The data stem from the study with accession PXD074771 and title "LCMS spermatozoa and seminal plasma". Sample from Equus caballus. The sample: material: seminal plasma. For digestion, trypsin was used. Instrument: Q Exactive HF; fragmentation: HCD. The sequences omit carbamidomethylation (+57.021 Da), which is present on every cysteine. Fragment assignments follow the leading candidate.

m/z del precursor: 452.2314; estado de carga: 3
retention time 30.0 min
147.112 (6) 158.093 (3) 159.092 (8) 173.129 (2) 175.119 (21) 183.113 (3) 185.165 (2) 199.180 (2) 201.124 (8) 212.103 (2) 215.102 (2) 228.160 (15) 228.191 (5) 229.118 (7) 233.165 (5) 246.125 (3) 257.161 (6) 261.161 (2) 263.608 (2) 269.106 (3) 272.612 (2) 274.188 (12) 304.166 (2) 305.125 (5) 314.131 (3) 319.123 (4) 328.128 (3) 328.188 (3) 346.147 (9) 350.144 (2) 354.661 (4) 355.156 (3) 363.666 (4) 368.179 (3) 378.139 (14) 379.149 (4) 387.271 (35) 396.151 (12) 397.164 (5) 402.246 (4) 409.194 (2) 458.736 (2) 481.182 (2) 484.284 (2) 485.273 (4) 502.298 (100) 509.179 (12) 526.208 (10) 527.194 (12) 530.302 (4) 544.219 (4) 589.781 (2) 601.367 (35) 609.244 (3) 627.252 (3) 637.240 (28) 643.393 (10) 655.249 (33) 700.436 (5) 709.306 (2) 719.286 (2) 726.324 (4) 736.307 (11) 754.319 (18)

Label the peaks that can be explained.
y1-NH3+ (158.093) | y1+ (175.119) | internal DL-CO (201.124) | internal VD (215.102) | internal DL (229.118) | y2-NH3+ (257.161) | internal HM (269.106) | y2+ (274.188) | b5-H2O++ (319.123) | b5++ (328.128) | internal VDL (328.188) | b3-H2O+ (378.139) | y3+ (387.271) | b3+ (396.151) | internal HMQ (397.164) | y4-H2O+ (484.284) | y4-NH3+ (485.273) | y4+ (502.298) | b4-H2O+ (509.179) | internal EHMQ (526.208) | b4+ (527.194) | y5+ (601.367) | a5+ (627.252) | b5-H2O+ (637.240) | b5+ (655.249) | y6+ (700.436) | a6+ (726.324) | b6-H2O+ (736.307) | b6+ (754.319)

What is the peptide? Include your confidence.
EEHMQVVDLVR
Confidence in the match: confident